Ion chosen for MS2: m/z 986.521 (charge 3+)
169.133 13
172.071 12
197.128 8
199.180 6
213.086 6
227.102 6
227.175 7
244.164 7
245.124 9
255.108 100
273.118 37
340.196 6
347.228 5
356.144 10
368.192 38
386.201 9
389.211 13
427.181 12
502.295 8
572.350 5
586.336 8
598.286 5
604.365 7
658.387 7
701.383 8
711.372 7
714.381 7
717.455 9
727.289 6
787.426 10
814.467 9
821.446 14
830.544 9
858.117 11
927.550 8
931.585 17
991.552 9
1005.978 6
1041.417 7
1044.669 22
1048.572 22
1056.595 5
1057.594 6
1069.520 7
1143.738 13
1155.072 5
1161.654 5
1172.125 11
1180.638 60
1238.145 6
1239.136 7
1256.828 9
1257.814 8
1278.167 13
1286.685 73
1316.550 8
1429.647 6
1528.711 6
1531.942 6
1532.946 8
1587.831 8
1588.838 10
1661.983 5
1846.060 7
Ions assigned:
* 347.228 = y3 +SLK
* 604.365 = y5 +KE
* 717.455 = y6 +I
* 830.544 = y7 +I
* 931.585 = y8 +T
* 1044.669 = y9 +L
* 1143.738 = y10 +V
* 1256.828 = y11 +L
* 1531.942 = y13 +FQ
* 1846.060 = y16 +NAE
* 1180.638 = y21^2+
* 1238.145 = y22^2+ +D
* 1286.685 = y23^2+ +P
* 172.071 = b2 +NG
* 273.118 = b3 +T
* 386.201 = b4 +I
* 598.286 = b6 +PD
* 1172.125 = y21-NH3^2+
* 1278.167 = y23-NH3^2+
* 255.108 = b3-H2O
* 368.192 = b4-H2O
* 245.124 = a3
* 199.180 = II-CO internal
* 213.086 = PD internal
* 227.175 = II internal
* 1532.946 = y13 13C
Proposed peptides:
1) NGTIPDPNSTDNAEFQLVLTIIKESLK (0.99)
Chemical formula: C130H213N33O45; Monoisotopic mass: 2956.5393 Da; Matched intensity: 62%; Precursor neutral mass: 2956.541 Da

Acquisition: Taxonomy: Nicotiana benthamiana. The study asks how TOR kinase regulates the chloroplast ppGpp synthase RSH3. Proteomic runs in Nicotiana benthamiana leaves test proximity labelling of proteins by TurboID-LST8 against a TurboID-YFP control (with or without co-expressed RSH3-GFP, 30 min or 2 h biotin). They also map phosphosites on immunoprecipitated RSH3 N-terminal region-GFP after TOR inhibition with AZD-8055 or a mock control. Conditions of this sample: material: leaf; treatment: vehicle (DMSO). The protease here was trypsin. Fragmentation: HCD; instrument: Q Exactive.